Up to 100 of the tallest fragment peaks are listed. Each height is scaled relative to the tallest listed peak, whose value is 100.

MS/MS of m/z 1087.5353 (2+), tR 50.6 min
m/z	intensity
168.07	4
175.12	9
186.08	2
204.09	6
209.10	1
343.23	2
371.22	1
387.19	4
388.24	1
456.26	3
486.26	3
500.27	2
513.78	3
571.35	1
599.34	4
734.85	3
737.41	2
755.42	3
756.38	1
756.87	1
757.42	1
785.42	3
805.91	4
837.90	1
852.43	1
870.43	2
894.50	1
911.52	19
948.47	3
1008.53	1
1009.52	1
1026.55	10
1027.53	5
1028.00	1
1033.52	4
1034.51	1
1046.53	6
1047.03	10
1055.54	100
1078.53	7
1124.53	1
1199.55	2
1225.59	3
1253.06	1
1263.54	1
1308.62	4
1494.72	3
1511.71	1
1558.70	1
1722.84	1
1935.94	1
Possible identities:
1) ITGVEVWM[Oxidation]TDDSSHLVGRR, 0.99
Elemental formula: C92H148N28O31S
Calculated mass: 2173.0586 Da
Precursor mass error: -1.2 ppm
Intensity explained: 73%
Backbone bonds with an ion: 9 of 18
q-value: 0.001
Source protein: Jacalin-type lectin domain-containing protein (DPMN_032081, A0A9D4M163)
Residues: 81-99
Species: Dreissena polymorpha
Neutral mass: 2173.056 Da
Assigned peaks: precursor-CH4SO++ 1055.54, y8+ 911.52, y9+ 1026.55, y1+ 175.12, precursor-H2O++ 1078.53, b9+ 1033.52, internal-TGVE 387.19, y14-CH4SO++ 805.91, b6+ 599.34, y11-NH3+ 1225.59, y9++ 513.78, b7+ 785.42, b5+ 500.27, b11-CH4SO+ 1199.55, a4+ 343.23, y9-NH3+ 1009.52, y10-NH3+ 1124.53, b11+ 1263.54, y8-NH3+ 894.50, b16-CH4SO+ 1722.84, y13-NH3+ 1558.70, y9-H2O+ 1008.53, a7+ 757.42, b4+ 371.22, y14++ 837.90, y3+ 388.24

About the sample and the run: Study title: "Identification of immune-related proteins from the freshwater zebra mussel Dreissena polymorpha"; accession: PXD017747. Organism(s): Dreissena polymorpha. Peptides were generated by digestion with trypsin. Acquisition was done on Q Exactive HF.